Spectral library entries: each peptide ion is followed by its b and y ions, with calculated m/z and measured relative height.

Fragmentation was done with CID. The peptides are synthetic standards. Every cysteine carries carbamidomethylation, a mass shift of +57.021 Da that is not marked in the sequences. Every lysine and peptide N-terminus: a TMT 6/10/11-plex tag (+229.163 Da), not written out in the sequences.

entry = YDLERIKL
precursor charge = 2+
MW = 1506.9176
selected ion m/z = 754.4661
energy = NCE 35
peak | Mass | INTENSITY [%] | label
1 | 379.776 | 9 | y4 2+
2 | 393.234 | 9 | b1
3 | 444.297 | 6 | y5 2+
4 | 453.748 | 3 | b5 2+
5 | 489.360 | 7 | y2
6 | 500.839 | 61 | y6 2+
7 | 508.260 | 92 | b2
8 | 510.290 | 5 | b6 2+
9 | 558.353 | 15 | y7 2+
10 | 602.444 | 31 | y3
11 | 621.345 | 24 | b3
12 | 688.919 | 100 | b7 2+
13 | 758.545 | 19 | y4
14 | 887.588 | 8 | y5
15 | 906.488 | 12 | b5
16 | 1000.672 | 63 | y6
17 | 1019.572 | 2 | b6
18 | 1115.699 | 13 | y7

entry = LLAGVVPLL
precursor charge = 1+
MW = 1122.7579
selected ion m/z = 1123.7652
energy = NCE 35
peak | Mass | INTENSITY [%] | label
1 | 343.254 | 2 | b1
2 | 456.338 | 5 | b2
3 | 527.375 | 5 | b3
4 | 584.397 | 13 | b4
5 | 683.465 | 45 | b5
6 | 781.518 | 3 | y8
7 | 782.534 | 100 | b6
8 | 879.586 | 3 | b7
9 | 992.671 | 18 | b8

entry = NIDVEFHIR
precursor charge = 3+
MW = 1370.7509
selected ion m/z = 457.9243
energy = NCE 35
peak | Mass | INTENSITY [%] | label
1 | 175.119 | 5 | y1
2 | 213.135 | 5 | y3 2+
3 | 286.669 | 23 | y4 2+
4 | 288.203 | 14 | y2
5 | 344.213 | 9 | b1
6 | 351.190 | 7 | y5 2+
7 | 400.724 | 66 | y6 2+
8 | 425.262 | 26 | y3
9 | 514.780 | 2 | y8 2+
10 | 542.785 | 11 | b7 2+
11 | 572.324 | 100 | b3
12 | 599.327 | 5 | b8 2+
13 | 671.393 | 19 | b4
14 | 701.373 | 15 | y5
15 | 800.435 | 22 | b5
16 | 947.504 | 4 | b6

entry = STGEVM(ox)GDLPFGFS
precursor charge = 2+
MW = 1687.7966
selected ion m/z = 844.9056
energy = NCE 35
peak | Mass | INTENSITY [%] | label
1 | 554.261 | 56 | y5
2 | 604.314 | 3 | b4
3 | 667.345 | 15 | y6
4 | 703.382 | 14 | b5
5 | 782.372 | 10 | y7
6 | 850.418 | 2 | b6
7 | 986.429 | 7 | y9
8 | 1022.466 | 15 | b8
9 | 1085.497 | 3 | y10
10 | 1135.550 | 100 | b9
11 | 1372.609 | 2 | y13
12 | 1379.671 | 7 | b11
13 | 1436.693 | 3 | b12

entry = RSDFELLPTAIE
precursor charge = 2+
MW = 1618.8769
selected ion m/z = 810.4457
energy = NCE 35
peak | Mass | INTENSITY [%] | label
1 | 261.145 | 2 | y2
2 | 386.271 | 2 | b1
3 | 433.229 | 3 | y4
4 | 489.266 | 5 | b6 2+
5 | 530.282 | 28 | y5
6 | 545.808 | 35 | b7 2+
7 | 588.330 | 19 | b3
8 | 594.335 | 9 | b8 2+
9 | 643.366 | 8 | y6
10 | 644.859 | 30 | b9 2+
11 | 680.377 | 100 | b10 2+
12 | 735.399 | 4 | b4
13 | 736.919 | 96 | b11 2+
14 | 756.450 | 1 | y7
15 | 864.441 | 7 | b5
16 | 885.493 | 1 | y8
17 | 977.525 | 14 | b6
18 | 1032.561 | 2 | y9
19 | 1090.609 | 78 | b7
20 | 1288.710 | 2 | b9
21 | 1359.747 | 6 | b10

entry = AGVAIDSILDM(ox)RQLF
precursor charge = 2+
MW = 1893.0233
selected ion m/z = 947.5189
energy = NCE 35
peak | Mass | INTENSITY [%] | label
1 | 457.297 | 11 | b3
2 | 528.334 | 11 | b4
3 | 641.418 | 11 | b5
4 | 710.365 | 50 | y5
5 | 744.408 | 6 | b12 2+
6 | 756.445 | 72 | b6
7 | 808.437 | 11 | b13 2+
8 | 825.392 | 6 | y6
9 | 843.477 | 11 | b7
10 | 864.979 | 39 | b14 2+
11 | 938.476 | 11 | y7
12 | 956.561 | 6 | b8
13 | 1069.646 | 11 | b9
14 | 1138.593 | 39 | y9
15 | 1184.672 | 100 | b10
16 | 1253.620 | 6 | y10

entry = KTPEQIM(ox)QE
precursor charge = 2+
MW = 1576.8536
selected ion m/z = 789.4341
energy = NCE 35
peak | Mass | INTENSITY [%] | label
1 | 423.154 | 6 | y3
2 | 457.789 | 12 | b4 2+
3 | 521.818 | 25 | b5 2+
4 | 578.361 | 50 | b6 2+
5 | 587.428 | 31 | b1
6 | 651.878 | 62 | b7 2+
7 | 688.476 | 44 | b2
8 | 715.908 | 100 | b8 2+
9 | 890.392 | 12 | y7
10 | 914.571 | 12 | b4
11 | 991.440 | 12 | y8
12 | 1042.630 | 19 | b5
13 | 1155.714 | 31 | b6

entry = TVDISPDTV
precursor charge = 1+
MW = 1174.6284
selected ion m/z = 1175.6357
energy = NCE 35
peak | Mass | INTENSITY [%] | label
1 | 331.218 | 1 | b1
2 | 430.286 | 8 | b2
3 | 431.214 | 2 | y4
4 | 518.246 | 1 | y5
5 | 545.313 | 88 | b3
6 | 658.397 | 49 | b4
7 | 745.429 | 88 | b5
8 | 746.357 | 4 | y7
9 | 842.482 | 1 | b6
10 | 845.425 | 1 | y8
11 | 957.509 | 100 | b7
12 | 1058.557 | 20 | b8

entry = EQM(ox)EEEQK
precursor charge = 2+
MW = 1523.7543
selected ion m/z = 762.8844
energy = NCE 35
peak | Mass | INTENSITY [%] | label
1 | 376.276 | 100 | y1
2 | 487.271 | 100 | b2
3 | 504.334 | 100 | y2
4 | 583.782 | 33 | y7 2+
5 | 633.377 | 100 | y3
6 | 634.307 | 33 | b3
7 | 891.462 | 67 | y5
8 | 1038.497 | 67 | y6
9 | 1149.493 | 67 | b7

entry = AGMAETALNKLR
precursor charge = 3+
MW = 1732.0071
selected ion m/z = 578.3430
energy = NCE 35
peak | Mass | INTENSITY [%] | label
1 | 175.119 | 4 | y1
2 | 288.203 | 3 | y2
3 | 301.207 | 6 | b1
4 | 358.229 | 4 | b2
5 | 380.256 | 3 | y4 2+
6 | 436.798 | 4 | y5 2+
7 | 472.316 | 13 | y6 2+
8 | 489.269 | 12 | b3
9 | 522.840 | 69 | y7 2+
10 | 560.306 | 18 | b4
11 | 587.361 | 3 | y8 2+
12 | 622.880 | 6 | y9 2+
13 | 645.461 | 3 | y3
14 | 688.400 | 7 | y10 2+
15 | 689.349 | 43 | b5
16 | 716.911 | 24 | y11 2+
17 | 723.413 | 40 | b10 2+
18 | 759.504 | 9 | y4
19 | 779.955 | 46 | b11 2+
20 | 790.397 | 100 | b6
21 | 861.434 | 15 | b7
22 | 872.588 | 6 | y5
23 | 943.625 | 1 | y6
24 | 974.518 | 4 | b8
25 | 1044.673 | 3 | y7
26 | 1088.561 | 1 | b9

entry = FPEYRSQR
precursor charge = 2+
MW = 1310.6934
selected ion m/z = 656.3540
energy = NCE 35
peak | Mass | INTENSITY [%] | label
1 | 303.178 | 7 | y2
2 | 355.191 | 8 | y5 2+
3 | 377.239 | 75 | b1
4 | 390.210 | 13 | y3
5 | 461.753 | 12 | b5 2+
6 | 468.238 | 22 | y7 2+
7 | 474.291 | 6 | b2
8 | 505.269 | 7 | b6 2+
9 | 546.311 | 7 | y4
10 | 569.298 | 52 | b7 2+
11 | 603.334 | 100 | b3
12 | 709.374 | 50 | y5
13 | 766.397 | 9 | b4
14 | 838.417 | 2 | y6
15 | 922.498 | 11 | b5
16 | 935.469 | 59 | y7
17 | 1009.530 | 3 | b6
18 | 1137.589 | 24 | b7